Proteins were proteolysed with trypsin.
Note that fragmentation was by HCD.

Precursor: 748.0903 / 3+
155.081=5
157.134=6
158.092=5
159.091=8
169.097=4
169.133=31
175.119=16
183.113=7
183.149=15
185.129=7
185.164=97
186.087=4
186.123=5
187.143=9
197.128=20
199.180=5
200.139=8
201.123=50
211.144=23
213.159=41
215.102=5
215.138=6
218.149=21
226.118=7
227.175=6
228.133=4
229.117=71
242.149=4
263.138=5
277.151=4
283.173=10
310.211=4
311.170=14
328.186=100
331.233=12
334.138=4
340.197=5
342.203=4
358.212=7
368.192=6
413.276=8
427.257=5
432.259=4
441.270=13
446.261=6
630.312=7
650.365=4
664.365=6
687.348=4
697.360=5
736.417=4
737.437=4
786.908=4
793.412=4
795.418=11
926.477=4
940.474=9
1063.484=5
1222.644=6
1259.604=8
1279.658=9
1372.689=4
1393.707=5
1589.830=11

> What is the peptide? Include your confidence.
1. LVDLVIPVNGPGKFEAFDLAK [99%]

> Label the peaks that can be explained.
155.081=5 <int(GP)>
157.134=6 <int(LA-CO)>
158.092=5 <?>
159.091=8 <?>
169.097=4 <?>
169.133=31 <int(PV-CO)>
175.119=16 <?>
183.113=7 <?>
183.149=15 <int(IP-CO)>
185.129=7 <int(LA)>
185.164=97 <a2>
186.087=4 <?>
186.123=5 <int(GK)>
187.143=9 <?>
197.128=20 <int(PV)>
199.180=5 <?>
200.139=8 <y2-H2O>
201.123=50 <y2-NH3>
211.144=23 <int(IP)>
213.159=41 <b2>
215.102=5 <int(VD)>
215.138=6 <?>
218.149=21 <y2>
226.118=7 <?>
227.175=6 <?>
228.133=4 <?>
229.117=71 <int(DL)>
242.149=4 <?>
263.138=5 <?>
277.151=4 <?>
283.173=10 <?>
310.211=4 <int(VIP)>
311.170=14 <int(PVN)>
328.186=100 <b3>
331.233=12 <y3>
334.138=4 <int(AFD)>
340.197=5 <int(GPGK)>
342.203=4 <?>
358.212=7 <?>
368.192=6 <int(PVNG)>
413.276=8 <a4>
427.257=5 <int(VDLV)>
432.259=4 <?>
441.270=13 <b4>
446.261=6 <y4>
630.312=7 <?>
650.365=4 <?>
664.365=6 <y6>
687.348=4 <?>
697.360=5 <y13^2>
736.417=4 <?>
737.437=4 <?>
786.908=4 <y15-NH3^2>
793.412=4 <y7>
795.418=11 <y15^2>
926.477=4 <?>
940.474=9 <y8>
1063.484=5 <?>
1222.644=6 <y11>
1259.604=8 <?>
1279.658=9 <y12>
1372.689=4 <?>
1393.707=5 <y13>
1589.830=11 <y15>